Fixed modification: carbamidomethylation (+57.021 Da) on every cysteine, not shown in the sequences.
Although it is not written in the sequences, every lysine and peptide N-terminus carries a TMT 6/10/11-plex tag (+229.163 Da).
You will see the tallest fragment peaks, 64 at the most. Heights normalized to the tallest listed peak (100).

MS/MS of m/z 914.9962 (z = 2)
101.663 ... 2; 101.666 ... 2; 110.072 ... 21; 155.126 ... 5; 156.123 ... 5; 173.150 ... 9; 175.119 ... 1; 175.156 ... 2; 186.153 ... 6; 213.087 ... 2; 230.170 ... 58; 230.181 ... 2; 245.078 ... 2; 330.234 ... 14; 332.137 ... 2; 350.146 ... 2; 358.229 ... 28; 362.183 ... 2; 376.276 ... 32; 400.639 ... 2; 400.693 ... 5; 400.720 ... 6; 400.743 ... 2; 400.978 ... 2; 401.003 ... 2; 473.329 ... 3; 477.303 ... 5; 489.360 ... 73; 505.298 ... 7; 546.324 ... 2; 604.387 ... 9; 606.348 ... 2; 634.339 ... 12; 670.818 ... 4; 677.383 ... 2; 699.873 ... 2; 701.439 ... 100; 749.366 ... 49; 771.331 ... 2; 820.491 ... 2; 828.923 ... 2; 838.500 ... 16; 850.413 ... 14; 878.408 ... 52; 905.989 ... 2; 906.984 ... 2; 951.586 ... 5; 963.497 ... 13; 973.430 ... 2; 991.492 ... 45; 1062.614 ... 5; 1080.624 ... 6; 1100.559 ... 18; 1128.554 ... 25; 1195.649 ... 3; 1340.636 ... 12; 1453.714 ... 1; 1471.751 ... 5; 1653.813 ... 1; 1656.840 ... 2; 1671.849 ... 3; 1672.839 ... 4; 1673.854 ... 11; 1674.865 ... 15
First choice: QFEDELHPDLK (very high)
PTMs: only the fixed ones; Calculated mass: 1827.9773 Da; Mass error: +0.3 ppm; Explained intensity: 85%; From protein: Peptidyl-prolyl cis-trans isomerase (Ppil1, Q4KLI4); Precursor neutral mass: 1827.978 Da; Order not shown by the fragments: none
Peaks accounted for:
101.663 ... 2 (unassigned); 101.666 ... 2 (unassigned); 110.072 ... 21 (immonium H); 155.126 ... 5 (unassigned); 156.123 ... 5 (unassigned); 173.150 ... 9 (unassigned); 175.119 ... 1 (unassigned); 175.156 ... 2 (unassigned); 186.153 ... 6 (unassigned); 213.087 ... 2 (internal-PD); 230.170 ... 58 (whole tag); 230.181 ... 2 (unassigned); 245.078 ... 2 (internal-ED); 330.234 ... 14 (a1); 332.137 ... 2 (unassigned); 350.146 ... 2 (internal-HPD); 358.229 ... 28 (b1); 362.183 ... 2 (unassigned); 376.276 ... 32 (y1); 400.639 ... 2 (unassigned); 400.693 ... 5 (unassigned); 400.720 ... 6 (unassigned); 400.743 ... 2 (unassigned); 400.978 ... 2 (unassigned); 401.003 ... 2 (unassigned); 473.329 ... 3 (unassigned); 477.303 ... 5 (a2); 489.360 ... 73 (y2); 505.298 ... 7 (b2); 546.324 ... 2 (unassigned); 604.387 ... 9 (y3); 606.348 ... 2 (a3); 634.339 ... 12 (b3); 670.818 ... 4 (b9 2+); 677.383 ... 2 (unassigned); 699.873 ... 2 (unassigned); 701.439 ... 100 (y4); 749.366 ... 49 (b4); 771.331 ... 2 (unassigned); 820.491 ... 2 (y5-H2O); 828.923 ... 2 (unassigned); 838.500 ... 16 (y5); 850.413 ... 14 (a5); 878.408 ... 52 (b5); 905.989 ... 2 (precursor-H2O 2+); 906.984 ... 2 (unassigned); 951.586 ... 5 (y6); 963.497 ... 13 (a6); 973.430 ... 2 (unassigned); 991.492 ... 45 (b6); 1062.614 ... 5 (y7-H2O); 1080.624 ... 6 (y7); 1100.559 ... 18 (a7); 1128.554 ... 25 (b7); 1195.649 ... 3 (y8); 1340.636 ... 12 (b9); 1453.714 ... 1 (b10); 1471.751 ... 5 (y10); 1653.813 ... 1 (unassigned); 1656.840 ... 2 (unassigned); 1671.849 ... 3 (unassigned); 1672.839 ... 4 (unassigned); 1673.854 ... 11 (unassigned); 1674.865 ... 15 (unassigned)

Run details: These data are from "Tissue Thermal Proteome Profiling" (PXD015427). Source organism: Rattus norvegicus. Peptides were produced with trypsin as the protease. Which instrument and fragmentation? Q Exactive and HCD.